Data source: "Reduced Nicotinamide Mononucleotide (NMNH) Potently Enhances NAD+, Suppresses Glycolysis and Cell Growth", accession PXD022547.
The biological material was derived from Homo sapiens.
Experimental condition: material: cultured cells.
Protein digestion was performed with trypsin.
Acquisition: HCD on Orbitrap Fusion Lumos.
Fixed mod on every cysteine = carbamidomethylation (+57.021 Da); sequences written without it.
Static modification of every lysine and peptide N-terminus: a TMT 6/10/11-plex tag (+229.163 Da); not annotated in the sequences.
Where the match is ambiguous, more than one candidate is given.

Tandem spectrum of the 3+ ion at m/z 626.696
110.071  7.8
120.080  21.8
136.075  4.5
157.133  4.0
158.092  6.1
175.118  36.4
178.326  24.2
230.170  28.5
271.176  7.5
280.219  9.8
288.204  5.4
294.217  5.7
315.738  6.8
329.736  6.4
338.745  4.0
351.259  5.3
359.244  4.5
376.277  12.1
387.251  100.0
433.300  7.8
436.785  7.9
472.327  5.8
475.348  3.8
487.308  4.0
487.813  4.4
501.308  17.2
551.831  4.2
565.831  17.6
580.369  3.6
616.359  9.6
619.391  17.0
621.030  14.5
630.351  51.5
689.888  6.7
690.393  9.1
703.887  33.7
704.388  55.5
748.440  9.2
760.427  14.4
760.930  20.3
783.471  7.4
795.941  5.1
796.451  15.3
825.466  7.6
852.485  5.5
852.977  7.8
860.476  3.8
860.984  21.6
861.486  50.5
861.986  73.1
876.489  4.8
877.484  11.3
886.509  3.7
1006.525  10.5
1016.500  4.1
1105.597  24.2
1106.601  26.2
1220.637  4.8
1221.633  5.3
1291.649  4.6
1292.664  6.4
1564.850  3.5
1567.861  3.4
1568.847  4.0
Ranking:
1. KADVEEEFLALR (confidence 99%)
Molecular formula: C79[13C]8H142N18[15N]2O25
Cleavages seen: 11 of 11
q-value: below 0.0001
Protein: Proliferation marker protein Ki-67 (MKI67, P46013)
Organism: Homo sapiens
Measured neutral mass: 1877.066 Da
Order not shown by the fragments: none
Ion assignments: imm(F) (120.080); y1-NH3 (158.092); y1 (175.118); tag ion (230.170); y2-NH3 (271.176); y2 (288.204); b1²⁺ (294.217); b2²⁺ (329.736); y3 (359.244); b3²⁺ (387.251); b4²⁺ (436.785); y4 (472.327); b5²⁺ (501.308); b6²⁺ (565.831); y5 (619.391); precursor-NH3³⁺ (621.030); b7²⁺ (630.351); b8²⁺ (703.887); b8²⁺+i (704.388); y6 (748.440); b9²⁺ (760.427); b9²⁺+i (760.930); b10²⁺ (795.941); b11²⁺ (852.485); y7 (877.484); y8 (1006.525); y9 (1105.597); y9+i (1106.601); y10 (1220.637); y10+i (1221.633); y11 (1291.649); y11+i (1292.664)